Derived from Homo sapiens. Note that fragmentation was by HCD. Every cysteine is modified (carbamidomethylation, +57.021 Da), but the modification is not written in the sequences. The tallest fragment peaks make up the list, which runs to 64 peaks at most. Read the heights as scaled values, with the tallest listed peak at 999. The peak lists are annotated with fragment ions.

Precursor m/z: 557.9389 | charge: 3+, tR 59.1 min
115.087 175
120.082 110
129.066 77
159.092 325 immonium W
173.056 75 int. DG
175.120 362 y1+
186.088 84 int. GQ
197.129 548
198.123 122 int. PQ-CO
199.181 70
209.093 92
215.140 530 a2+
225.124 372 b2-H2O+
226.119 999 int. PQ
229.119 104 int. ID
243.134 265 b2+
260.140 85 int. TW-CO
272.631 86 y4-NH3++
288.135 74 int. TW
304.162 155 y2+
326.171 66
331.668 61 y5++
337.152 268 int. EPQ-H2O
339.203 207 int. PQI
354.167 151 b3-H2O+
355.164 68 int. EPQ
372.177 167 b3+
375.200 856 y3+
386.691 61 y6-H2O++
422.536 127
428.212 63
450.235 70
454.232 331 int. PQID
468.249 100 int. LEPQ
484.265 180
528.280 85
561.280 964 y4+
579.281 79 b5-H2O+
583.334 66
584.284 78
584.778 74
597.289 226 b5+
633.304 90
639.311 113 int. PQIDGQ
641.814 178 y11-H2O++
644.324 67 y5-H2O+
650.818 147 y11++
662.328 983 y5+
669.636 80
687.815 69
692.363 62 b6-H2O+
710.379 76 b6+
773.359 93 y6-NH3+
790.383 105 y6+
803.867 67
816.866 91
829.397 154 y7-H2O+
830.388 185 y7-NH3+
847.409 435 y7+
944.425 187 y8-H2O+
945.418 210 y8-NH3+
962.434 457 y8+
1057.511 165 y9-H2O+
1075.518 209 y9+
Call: ELEPQIDGQTWAER, 99%
Matched intensity: 83%; Protein match: Transmembrane protein 25 (TMEM25, Q86YD3); Protein positions: 27-40; Taxon: Homo sapiens